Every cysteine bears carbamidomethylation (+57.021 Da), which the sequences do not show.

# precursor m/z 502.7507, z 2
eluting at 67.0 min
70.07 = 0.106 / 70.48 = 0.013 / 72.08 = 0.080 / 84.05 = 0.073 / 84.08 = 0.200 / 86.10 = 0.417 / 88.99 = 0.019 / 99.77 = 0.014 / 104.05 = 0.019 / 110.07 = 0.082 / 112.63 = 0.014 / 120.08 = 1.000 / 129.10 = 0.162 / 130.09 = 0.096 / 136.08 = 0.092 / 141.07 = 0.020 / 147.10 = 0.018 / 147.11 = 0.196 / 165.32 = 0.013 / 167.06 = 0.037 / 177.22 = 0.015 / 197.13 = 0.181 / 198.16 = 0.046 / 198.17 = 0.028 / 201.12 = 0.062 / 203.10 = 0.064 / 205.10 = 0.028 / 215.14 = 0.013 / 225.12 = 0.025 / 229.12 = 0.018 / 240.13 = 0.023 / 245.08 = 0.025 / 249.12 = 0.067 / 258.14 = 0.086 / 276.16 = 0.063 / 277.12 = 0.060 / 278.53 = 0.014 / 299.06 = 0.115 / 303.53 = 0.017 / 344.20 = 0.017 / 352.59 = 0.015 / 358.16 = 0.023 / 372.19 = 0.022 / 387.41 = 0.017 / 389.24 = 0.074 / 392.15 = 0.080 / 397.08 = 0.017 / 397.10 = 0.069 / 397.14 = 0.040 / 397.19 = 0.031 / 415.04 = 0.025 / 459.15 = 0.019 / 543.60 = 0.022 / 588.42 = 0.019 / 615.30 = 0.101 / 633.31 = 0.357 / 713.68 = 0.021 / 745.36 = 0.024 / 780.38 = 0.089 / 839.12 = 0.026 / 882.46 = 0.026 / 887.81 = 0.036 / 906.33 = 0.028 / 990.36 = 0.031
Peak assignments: y1+ (147.11); y2+ (276.16); y3+ (389.24); y5+ (633.31); y6+ (780.38); b2+ (225.12); b3+ (372.19); y1-H2O+ (129.10); y1-NH3+ (130.09); y2-H2O+ (258.14); y5-H2O+ (615.30); a1+ (84.05); a2+ (197.13); a3+ (344.20); internal-DL-CO (201.12); internal-DL (229.12); internal-ED (245.08); internal-FE-CO (249.12); internal-FE (277.12); internal-EDL (358.16); internal-FED (392.15); imm. K-NH3 (84.08); imm. L/I (86.10); imm. F (120.08)
ID: [Gln->pyro-Glu]-QLFEDLEK - 99%
Chemical formula: C46H69N9O16; Intensity explained: 72%; Taxon: Schistosoma mansoni

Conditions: The biological material was derived from Schistosoma mansoni. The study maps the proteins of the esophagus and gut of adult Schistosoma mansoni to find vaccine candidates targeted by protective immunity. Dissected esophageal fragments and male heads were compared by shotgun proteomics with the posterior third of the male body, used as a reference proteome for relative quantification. Experimental condition: material: esophageal fragment; time: adult, 45 days after mouse infection. Digestion of the proteins employed trypsin.